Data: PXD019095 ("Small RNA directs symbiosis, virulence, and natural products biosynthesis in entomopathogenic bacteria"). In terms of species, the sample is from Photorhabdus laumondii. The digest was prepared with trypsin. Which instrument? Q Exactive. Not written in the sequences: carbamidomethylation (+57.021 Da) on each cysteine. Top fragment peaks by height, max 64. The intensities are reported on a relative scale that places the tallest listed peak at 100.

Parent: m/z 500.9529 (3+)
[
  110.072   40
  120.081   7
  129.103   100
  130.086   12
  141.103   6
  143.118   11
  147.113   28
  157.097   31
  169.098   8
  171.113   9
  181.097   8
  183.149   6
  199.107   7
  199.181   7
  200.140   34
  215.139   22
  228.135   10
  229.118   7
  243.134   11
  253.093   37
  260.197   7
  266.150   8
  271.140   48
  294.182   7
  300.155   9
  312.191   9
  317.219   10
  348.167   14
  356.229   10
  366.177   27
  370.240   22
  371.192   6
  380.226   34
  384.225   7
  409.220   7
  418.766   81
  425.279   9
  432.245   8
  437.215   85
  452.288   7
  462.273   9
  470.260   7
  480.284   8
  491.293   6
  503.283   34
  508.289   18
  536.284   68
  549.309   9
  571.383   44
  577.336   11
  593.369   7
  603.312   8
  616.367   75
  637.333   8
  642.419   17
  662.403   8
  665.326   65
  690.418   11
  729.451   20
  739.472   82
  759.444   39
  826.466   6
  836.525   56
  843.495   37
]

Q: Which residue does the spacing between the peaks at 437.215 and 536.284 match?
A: That is a gap of 99.069, so it matches valine (V) (residue mass 99.068).

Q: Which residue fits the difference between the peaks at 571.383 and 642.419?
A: They sit 71.036 apart, and that matches alanine (A) (residue mass 71.037).

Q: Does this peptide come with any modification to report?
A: The answer is no.

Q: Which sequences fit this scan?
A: HDLAVEPPAPTILK (99%)

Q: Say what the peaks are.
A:
110.072,imm H
129.103,y1-H2O
130.086,y1-NH3
141.103,int PA-CO
143.118,int AV-CO
147.113,y1
169.098,int PA
171.113,int AV
181.097,int PT-H2O
199.107,int PT
215.139,int TI
229.118,int DL
253.093,b2
260.197,y2
266.150,int PPA
294.182,int PTI-H2O
300.155,int DLA
312.191,int PTI
348.167,b3-H2O
366.177,b3
370.240,y7++
409.220,a4
418.766,y8++
425.279,int PTIL
437.215,b4
480.284,int PAPTI
508.289,a5
536.284,b5
571.383,y5
577.336,int PPAPTI
593.369,int PAPTIL
616.367,y12-NH3++
637.333,a6
642.419,y6
665.326,b6
739.472,y7
836.525,y8
Likely co-fragmented peptide: GVNILADAVK [z=2] - b2 157.097, b3 271.140, y3 317.219, b4 384.225, y4 432.245, y5 503.283, y7 729.451, y8 843.495